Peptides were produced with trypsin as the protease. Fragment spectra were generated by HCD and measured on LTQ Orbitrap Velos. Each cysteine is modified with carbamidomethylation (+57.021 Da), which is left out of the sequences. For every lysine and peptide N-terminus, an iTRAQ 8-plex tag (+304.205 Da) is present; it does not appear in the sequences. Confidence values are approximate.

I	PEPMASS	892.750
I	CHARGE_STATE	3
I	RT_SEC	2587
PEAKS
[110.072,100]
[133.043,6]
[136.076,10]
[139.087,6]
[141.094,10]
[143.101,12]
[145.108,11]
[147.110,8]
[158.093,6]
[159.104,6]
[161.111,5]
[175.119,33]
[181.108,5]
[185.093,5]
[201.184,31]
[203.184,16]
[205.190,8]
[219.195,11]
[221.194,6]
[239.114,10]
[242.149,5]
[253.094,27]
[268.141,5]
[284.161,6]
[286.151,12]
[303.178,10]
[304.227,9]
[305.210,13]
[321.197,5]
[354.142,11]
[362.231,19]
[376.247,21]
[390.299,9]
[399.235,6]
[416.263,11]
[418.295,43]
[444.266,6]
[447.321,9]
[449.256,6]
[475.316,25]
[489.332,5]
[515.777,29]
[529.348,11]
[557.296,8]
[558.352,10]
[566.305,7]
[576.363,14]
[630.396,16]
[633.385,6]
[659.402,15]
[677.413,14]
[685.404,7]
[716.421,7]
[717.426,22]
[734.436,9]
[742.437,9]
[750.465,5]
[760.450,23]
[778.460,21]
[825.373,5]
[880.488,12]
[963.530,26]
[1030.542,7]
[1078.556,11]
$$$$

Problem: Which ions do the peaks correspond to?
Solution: y1 +R = 175.12, y2 +Q = 303.18, y3 +L = 416.26, y4 +L = 529.35, y5 +T = 630.40, y6 +S = 717.43, y7 +Y = 880.49, b1 +L = 418.30, b2 +G = 475.32, b3 +T = 576.36, b4 +T = 677.41, b5 +T = 778.46, b7 +HD = 1030.54, b7++ = 515.78, b8++ +T = 566.31, b12++ = 825.37, y1-NH3 = 158.09, y2-NH3 = 286.15, y3-NH3 = 399.24, y8-CH4SO = 963.53, y9-CH4SO = 1078.56, b3-H2O = 558.35, b4-H2O = 659.40, b5-H2O = 760.45, b6-H2O++ = 449.26, b8-H2O++ = 557.30, a1 = 390.30, a2 = 447.32, a5 = 750.47, internal TH = 239.11, internal LQ = 242.15, internal HD = 253.09, internal THD = 354.14, Imm-H = 110.07, Imm-C(cam) = 133.04, Imm-Y = 136.08, tag ion = 305.21

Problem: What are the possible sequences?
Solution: LGTTTHDTCNEDM(+15.99)YSTLLQR
Confidence: 99%
Lower-ranked matches: none found

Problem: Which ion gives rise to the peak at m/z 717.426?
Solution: m/z 717.426 corresponds to y6, i.e. the last 6 residues (STLLQR), charge 1+.

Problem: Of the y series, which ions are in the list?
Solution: y1, y2, y3, y4, y5, y6 and y7.

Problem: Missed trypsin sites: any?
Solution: None.

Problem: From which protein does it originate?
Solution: Family with sequence similarity 193, member A (Fam193a, D3ZIG8, Rattus norvegicus), residues 384 to 403.